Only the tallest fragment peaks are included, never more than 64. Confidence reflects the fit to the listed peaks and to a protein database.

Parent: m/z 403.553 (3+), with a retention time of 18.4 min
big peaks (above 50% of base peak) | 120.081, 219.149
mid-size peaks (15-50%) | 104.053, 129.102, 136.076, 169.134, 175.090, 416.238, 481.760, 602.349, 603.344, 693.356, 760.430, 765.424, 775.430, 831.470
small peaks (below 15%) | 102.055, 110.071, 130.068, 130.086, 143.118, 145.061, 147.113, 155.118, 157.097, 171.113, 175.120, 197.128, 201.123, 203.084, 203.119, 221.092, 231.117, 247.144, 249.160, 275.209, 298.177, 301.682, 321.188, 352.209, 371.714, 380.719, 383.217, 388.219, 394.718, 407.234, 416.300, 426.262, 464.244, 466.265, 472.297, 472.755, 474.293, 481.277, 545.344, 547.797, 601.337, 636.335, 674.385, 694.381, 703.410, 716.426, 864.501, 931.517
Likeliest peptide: FVMAGTGEKLR
How sure: very strong
Elemental formula: C53H89N15O15S | Theoretical neutral mass: 1207.6383 Da | Share of listed intensity explained: 50% | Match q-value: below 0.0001 | Species: Akkermansia muciniphila
Peak annotations:
120.081  imm F
219.149  a2
760.430  y7
831.470  y8
481.760  y9²⁺
416.238  y8²⁺
104.053  imm M
175.090  int MA-CO
380.719  y7²⁺
175.120  y1
247.144  b2
545.344  y4
203.084  int MA
407.234  y8-H2O²⁺
352.209  y6²⁺
703.410  y6
203.119  int VM-CO
371.714  y7-H2O²⁺
416.300  y3
472.755  y9-H2O²⁺
301.682  y5²⁺
102.055  imm E
231.117  int VM

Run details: Sample species: Akkermansia muciniphila ATCC BAA-835. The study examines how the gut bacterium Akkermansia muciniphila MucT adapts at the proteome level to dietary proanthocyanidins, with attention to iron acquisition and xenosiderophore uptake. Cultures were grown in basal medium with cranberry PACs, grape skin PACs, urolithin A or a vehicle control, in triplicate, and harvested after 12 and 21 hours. Conditions of this sample: strain: MucT (ATCC BAA-835); material: cells; medium: basal medium; treatment: vehicle control; time: 12 h. The digestion used trypsin. Spectra from Orbitrap Exploris 480, fragmentation method HCD.